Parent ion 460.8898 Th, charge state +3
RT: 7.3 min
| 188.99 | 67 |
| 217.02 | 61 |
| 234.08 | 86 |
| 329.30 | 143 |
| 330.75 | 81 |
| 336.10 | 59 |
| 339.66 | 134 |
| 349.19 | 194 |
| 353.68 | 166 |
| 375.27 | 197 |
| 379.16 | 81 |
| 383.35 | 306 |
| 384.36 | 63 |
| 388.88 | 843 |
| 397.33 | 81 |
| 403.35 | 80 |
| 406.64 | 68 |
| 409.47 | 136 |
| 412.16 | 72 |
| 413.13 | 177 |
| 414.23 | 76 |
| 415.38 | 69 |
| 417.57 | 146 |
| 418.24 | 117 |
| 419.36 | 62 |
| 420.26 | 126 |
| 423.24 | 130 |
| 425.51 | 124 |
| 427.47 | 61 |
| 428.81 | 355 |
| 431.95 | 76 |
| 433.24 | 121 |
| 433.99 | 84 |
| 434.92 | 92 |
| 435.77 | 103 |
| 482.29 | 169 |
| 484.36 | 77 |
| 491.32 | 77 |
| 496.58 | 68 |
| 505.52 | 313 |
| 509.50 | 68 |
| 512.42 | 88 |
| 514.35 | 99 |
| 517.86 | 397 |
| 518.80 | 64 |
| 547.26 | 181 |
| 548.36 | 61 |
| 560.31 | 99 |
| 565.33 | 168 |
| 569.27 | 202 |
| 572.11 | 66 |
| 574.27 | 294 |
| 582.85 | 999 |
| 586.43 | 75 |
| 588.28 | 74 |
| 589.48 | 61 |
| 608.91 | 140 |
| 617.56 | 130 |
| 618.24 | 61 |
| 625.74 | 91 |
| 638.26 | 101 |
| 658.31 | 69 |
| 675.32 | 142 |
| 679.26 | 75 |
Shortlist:
1) SEHQSHQEAISK	99%
Mods: none | Calculated monoisotopic mass: 1379.6430 Da | Order taken from the database: S1-E2, Q4-S5, S11-K12
Explained peaks:
m/z 188.99: a2
m/z 217.02: b2
m/z 234.08: y2
m/z 336.10: b3-H2O
m/z 353.68: b6++
m/z 383.35: b10+++
m/z 388.88: y10+++
m/z 417.57: b7++
m/z 418.24: y4
m/z 482.29: b8++ or b4
m/z 514.35: y9++
m/z 517.86: b9++
m/z 547.26: y5
m/z 548.36: y5 13C
m/z 569.27: b5
m/z 582.85: y10++
m/z 675.32: y6

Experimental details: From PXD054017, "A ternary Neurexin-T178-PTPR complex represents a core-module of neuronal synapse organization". The study's record names Mus musculus and Rattus norvegicus. The sample: material: brain membrane fraction; treatment: affinity purification with anti-NRX1-3; method: Orbitrap Elite, CID top10. The protease here was trypsin. Note that fragmentation was by CID. Fragment tolerance: 0.5 m/z.